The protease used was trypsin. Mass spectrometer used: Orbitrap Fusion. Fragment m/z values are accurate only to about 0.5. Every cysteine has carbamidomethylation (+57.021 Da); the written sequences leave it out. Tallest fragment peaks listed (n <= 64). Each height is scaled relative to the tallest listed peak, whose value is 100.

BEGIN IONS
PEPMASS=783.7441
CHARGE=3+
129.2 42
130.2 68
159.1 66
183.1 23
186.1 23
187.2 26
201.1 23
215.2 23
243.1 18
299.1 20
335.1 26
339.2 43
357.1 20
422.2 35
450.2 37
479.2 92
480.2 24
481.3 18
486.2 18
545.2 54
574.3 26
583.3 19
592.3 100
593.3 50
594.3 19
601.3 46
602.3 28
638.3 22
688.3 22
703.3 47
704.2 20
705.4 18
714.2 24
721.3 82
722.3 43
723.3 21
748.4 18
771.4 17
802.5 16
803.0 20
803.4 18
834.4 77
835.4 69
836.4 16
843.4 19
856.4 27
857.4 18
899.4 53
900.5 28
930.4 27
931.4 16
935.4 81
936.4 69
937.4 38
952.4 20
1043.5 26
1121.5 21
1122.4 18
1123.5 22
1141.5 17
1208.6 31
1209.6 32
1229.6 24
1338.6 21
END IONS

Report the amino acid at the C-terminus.
That is lysine (K).

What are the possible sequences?
LGKPIQFDIESWTLELGSGMK - 99%

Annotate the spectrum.
335.1 (y3), 422.2 (y4), 479.2 (y5), 592.3 (y6), 721.3 (y7), 834.4 (y8), 935.4 (y9), 1121.5 (y10), 1208.6 (y11), 299.1 (b3), 899.4 (b8), 450.2 (b8 2+), 1141.5 (b10), 574.3 (y6-H2O), 703.3 (y7-H2O), 159.1 (Imm-W), 480.2 (y5 isotope), 593.3 (y6 isotope), 704.2 (y7-H2O isotope), 722.3 (y7 isotope), 900.5 (b8 isotope), 1122.4 (y10 isotope)

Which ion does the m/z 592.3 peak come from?
The peak at m/z 592.3 belongs to y6, i.e. the last 6 residues (LGSGMK), charge 1+.